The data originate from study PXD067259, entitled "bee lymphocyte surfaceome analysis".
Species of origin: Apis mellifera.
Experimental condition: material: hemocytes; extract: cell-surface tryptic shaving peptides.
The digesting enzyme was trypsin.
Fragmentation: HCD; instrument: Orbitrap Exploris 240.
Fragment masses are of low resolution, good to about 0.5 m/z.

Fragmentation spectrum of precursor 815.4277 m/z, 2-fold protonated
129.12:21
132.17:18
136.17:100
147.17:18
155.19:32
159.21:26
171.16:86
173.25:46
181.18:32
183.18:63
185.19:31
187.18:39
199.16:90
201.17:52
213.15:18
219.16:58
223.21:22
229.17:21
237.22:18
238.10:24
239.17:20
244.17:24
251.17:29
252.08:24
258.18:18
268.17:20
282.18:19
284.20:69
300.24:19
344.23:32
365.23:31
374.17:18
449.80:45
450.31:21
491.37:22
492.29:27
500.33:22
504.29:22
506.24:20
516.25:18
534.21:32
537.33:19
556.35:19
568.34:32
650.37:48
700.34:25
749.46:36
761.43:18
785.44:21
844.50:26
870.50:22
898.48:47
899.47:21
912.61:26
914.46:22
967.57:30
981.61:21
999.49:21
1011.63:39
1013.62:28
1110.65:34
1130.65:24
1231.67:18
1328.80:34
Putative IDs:
1. LSTPTYGDLNHLVSL 0.99
PTMs: none | Matched intensity: 29% | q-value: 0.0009 | Species: Apis mellifera | Measured neutral mass: 1628.841 Da | Cleavage: one end was not made by the enzyme
Matched peaks: y1 at 132.17; Y immonium at 136.17; a2 at 173.25; b2-H2O at 183.18; b2 at 201.17; y2 at 219.16; b3-H2O at 284.20; y3-H2O at 300.24; b5 at 500.33; y5 at 568.34; y9 at 967.57; y10 at 1130.65; y11 at 1231.67; y12 at 1328.80